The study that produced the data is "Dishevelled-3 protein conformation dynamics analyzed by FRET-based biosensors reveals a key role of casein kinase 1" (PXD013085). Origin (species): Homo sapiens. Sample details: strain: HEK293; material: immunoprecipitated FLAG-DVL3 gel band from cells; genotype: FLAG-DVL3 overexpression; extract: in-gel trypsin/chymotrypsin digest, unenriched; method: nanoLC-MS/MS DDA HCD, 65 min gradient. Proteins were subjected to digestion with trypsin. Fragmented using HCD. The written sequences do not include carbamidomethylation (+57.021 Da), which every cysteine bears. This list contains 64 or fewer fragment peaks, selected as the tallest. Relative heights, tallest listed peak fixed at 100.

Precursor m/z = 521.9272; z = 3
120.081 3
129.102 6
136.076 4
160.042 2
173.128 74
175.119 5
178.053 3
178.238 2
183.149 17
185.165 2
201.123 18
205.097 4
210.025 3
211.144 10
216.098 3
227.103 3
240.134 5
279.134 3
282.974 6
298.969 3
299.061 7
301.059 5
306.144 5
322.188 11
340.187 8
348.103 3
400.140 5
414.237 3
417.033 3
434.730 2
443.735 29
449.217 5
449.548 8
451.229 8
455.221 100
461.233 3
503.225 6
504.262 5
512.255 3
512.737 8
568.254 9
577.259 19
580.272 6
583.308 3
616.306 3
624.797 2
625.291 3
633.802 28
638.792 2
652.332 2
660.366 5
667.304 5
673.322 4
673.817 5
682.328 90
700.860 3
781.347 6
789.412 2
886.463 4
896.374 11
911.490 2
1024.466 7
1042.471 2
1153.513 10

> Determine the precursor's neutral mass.
Neutral mass: 1562.760 Da; formula: (m/z − 1.00728) × 3.

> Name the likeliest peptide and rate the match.
TVPLEKDNSEEFR [very strong]

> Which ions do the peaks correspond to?
120.081 = imm(F) | 173.128 = a2+ | 175.119 = y1+ | 183.149 = PL-CO internal | 201.123 = b2+ | 211.144 = PL internal | 322.188 = y2+ | 340.187 = PLE internal | 451.229 = y3+ | 455.221 = y11+++ | 512.737 = y8++ | 568.254 = y9-H2O++ | 577.259 = y9++ | 580.272 = y4+ | 583.308 = PLEKD internal | 624.797 = y10-H2O++ | 625.291 = y10-NH3++ | 633.802 = y10++ | 667.304 = y5+ | 673.322 = y11-H2O++ | 673.817 = y11-NH3++ | 682.328 = y11++ | 781.347 = y6+ | 896.374 = y7+ | 1024.466 = y8+ | 1153.513 = y9+